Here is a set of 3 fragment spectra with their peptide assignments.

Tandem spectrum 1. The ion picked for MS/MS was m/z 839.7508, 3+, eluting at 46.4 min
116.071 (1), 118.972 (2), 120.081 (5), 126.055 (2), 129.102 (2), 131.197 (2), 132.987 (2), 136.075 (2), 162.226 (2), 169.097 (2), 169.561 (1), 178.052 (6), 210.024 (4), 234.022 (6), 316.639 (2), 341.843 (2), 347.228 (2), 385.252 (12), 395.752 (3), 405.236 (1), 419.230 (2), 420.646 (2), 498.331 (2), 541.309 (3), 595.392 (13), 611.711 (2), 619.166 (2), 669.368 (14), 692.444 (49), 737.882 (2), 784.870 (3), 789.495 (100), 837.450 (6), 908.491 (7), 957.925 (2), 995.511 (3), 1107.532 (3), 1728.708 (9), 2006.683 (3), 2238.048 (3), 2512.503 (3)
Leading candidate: IVRGDQPAASGDSDDDEPPPLPRL, probability 0.90
Matched intensity: 76%
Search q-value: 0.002
From protein: Membrane-associated progesterone receptor component 1 (PGRMC1, O00264)
Position in protein: 45-68
Assigned peaks:
385.252	y3 +PRL
498.331	y4 +L
595.392	y5 +P
692.444	y6 +P
789.495	y7 +P
541.309	b5
669.368	b6 +Q
837.450	b8 +PA
419.230	b8 2+
908.491	b9 +A
995.511	b10 +S
1728.708	b17
169.097	internal PA

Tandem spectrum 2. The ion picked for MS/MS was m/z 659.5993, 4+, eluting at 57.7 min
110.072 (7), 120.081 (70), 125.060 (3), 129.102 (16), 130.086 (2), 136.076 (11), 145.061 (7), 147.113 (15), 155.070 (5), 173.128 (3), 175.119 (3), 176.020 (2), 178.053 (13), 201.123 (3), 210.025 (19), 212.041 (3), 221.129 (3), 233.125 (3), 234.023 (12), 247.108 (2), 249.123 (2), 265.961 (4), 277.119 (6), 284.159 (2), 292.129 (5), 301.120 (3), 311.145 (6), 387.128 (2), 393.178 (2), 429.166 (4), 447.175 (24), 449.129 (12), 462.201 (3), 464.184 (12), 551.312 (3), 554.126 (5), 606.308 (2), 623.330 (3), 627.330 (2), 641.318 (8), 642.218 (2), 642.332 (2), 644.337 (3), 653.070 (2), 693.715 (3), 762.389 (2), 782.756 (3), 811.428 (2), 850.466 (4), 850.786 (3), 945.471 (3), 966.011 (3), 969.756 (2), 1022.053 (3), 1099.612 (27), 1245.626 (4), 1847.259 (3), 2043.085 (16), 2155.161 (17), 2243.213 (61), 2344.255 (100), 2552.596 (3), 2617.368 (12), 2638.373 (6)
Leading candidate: SGFTSLLMERLSVDYGKKSKLEF, probability 0.90
Matched intensity: 54%
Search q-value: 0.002
Assigned peaks:
1099.612	y9
2043.085	y17
1022.053	y17 2+
2243.213	y19 +SL
2344.255	y20 +T
145.061	b2 +SG
292.129	b3 +F
393.178	b4 +T
277.119	y2-H2O
606.308	y5-NH3
462.201	b5-H2O
173.128	internal SL-CO
201.123	internal SL
221.129	internal FT-CO
249.123	internal FT
120.081	imm(F)
136.076	imm(Y)

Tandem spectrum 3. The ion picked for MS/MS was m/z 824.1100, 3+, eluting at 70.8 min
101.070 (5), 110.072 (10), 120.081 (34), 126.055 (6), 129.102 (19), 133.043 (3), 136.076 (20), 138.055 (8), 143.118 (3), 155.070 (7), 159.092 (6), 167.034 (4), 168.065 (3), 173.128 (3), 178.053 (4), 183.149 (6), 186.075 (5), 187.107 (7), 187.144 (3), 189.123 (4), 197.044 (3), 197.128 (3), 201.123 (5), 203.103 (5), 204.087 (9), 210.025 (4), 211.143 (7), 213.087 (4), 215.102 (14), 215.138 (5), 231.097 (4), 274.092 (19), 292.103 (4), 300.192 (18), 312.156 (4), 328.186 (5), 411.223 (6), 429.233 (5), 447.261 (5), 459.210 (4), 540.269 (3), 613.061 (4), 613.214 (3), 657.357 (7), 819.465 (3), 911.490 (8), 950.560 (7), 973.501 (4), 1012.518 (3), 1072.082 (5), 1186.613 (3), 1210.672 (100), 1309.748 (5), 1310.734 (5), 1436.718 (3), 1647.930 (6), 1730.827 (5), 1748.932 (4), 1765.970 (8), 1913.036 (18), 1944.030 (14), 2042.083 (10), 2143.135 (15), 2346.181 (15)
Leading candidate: VDLTEFQTNLVPYPRIHFPLA, probability 0.99
Matched intensity: 64%
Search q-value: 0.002
Assigned peaks:
300.192	y3 +PLA
447.261	y4 +F
950.560	y8
1210.672	y10 +PY
1309.748	y11 +V
819.465	y14 2+ +TNL
1765.970	y15 +Q
1913.036	y16 +F
2042.083	y17 +E
2143.135	y18 +T
1072.082	y18 2+
215.102	b2 +VD
328.186	b3 +L
429.233	b4 +T
1012.518	b17 2+
1748.932	y15-NH3
411.223	b4-H2O
540.269	b5-H2O
187.107	a2
183.149	internal PL-CO
187.144	internal LT-CO
197.128	internal VP
203.103	internal TE-CO
211.143	internal PL
213.087	internal TE-H2O
215.138	internal LT
231.097	internal TE
459.210	internal DLTE
101.070	imm(Q)
110.072	imm(H)
120.081	imm(F)
136.076	imm(Y)

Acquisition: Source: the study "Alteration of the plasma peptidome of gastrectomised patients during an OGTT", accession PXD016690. Source species: Homo sapiens. Sample conditions: material: blood plasma; extract: acetonitrile precipitation and HLB solid-phase extraction (peptides). No protease was used to prepare these peptides. Acquisition was done on Q Exactive.